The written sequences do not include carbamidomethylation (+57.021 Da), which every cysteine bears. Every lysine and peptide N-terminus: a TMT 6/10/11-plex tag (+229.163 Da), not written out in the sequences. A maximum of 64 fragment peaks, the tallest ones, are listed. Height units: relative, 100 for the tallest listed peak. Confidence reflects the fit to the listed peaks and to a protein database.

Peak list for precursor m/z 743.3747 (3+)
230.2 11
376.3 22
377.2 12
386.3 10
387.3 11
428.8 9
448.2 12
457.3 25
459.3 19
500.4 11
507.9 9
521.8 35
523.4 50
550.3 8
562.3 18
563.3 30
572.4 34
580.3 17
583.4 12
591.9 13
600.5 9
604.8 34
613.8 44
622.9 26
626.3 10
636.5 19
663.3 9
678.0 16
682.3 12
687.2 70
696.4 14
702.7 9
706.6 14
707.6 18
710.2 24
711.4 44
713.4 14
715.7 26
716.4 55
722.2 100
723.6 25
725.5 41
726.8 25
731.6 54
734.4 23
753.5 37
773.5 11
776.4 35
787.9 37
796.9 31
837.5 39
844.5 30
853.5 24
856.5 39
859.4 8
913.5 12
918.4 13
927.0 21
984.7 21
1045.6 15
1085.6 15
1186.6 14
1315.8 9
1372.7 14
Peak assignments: y2 523.4; b9-H2O++ 613.8; y5 837.5; b11++ 753.5; b12-H2O++ 787.9; b5 776.4; b7++ 521.8; b8++ 572.4; b12++ 796.9; b13-H2O++ 844.5; b8-H2O++ 563.3; b9++ 622.9; y4 723.6; b6++ 457.3; b13++ 853.5; y1 376.3; y6 984.7; y3 636.5; y7 1085.6; b10++ 696.4; y8 1186.6; b6 913.5; b4 663.3; y9 1315.8
Call: ESCGIHETTFNSIM(+15.99)K
Match confidence: high
Modified residues: oxidation on M14; Chemical formula: C89[13C]8H156N22[15N]2O31S2; Calculated monoisotopic mass: 2227.1019 Da; Mass error: +0.2 ppm

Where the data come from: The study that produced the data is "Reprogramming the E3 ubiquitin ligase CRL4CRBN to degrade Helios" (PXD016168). Biological source: Homo sapiens. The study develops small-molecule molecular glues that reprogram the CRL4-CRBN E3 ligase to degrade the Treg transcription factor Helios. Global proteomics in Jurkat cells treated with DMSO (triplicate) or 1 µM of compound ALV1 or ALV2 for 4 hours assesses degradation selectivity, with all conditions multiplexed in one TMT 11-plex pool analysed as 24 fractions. Conditions of this sample: run type: fraction series; strain: Jurkat; material: cells; health: T-cell acute lymphoblastic leukemia cell line; time: 4 hours; tmt channels: vehicle (DMSO) x3, ALV1 1 µM, ALV2 1 µM; fraction: 10. Enzyme used for proteolysis: trypsin. Acquired on Orbitrap Fusion Lumos with CID. MS2 resolution: low (0.5 m/z tolerance).